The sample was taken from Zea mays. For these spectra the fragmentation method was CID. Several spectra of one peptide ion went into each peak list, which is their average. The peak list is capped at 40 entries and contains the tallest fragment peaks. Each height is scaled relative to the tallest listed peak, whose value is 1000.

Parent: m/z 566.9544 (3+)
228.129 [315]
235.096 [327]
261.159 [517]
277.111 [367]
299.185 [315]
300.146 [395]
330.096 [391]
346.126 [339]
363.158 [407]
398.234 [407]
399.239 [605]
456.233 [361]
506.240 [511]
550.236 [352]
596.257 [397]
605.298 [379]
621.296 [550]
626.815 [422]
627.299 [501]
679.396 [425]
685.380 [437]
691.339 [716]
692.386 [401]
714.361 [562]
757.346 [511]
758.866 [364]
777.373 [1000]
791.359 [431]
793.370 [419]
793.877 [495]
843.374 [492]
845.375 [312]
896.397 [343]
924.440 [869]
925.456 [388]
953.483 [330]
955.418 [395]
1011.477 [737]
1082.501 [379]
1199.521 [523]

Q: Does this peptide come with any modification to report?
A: Modifications to report: none.

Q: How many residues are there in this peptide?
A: The peptide has 15 residues.

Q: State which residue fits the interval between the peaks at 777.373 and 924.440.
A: Gap of 147.067 observed, consistent with residue mass 147.068 for phenylalanine (F).

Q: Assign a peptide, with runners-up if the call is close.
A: IADFGLASFFDPDRK
P(correct): 0.99
Also possible: n/a

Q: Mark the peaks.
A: [(777.373, "y6"), (924.440, "y7"), (1011.477, "y8"), (506.240, "y8^2+"), (1082.501, "y9"), (626.815, "y11^2+"), (793.370, "y14^2+"), (300.146, "b3"), (691.339, "y12-H2O^2+"), (793.877, "y14^2+ isotope"), (925.456, "y7 isotope")]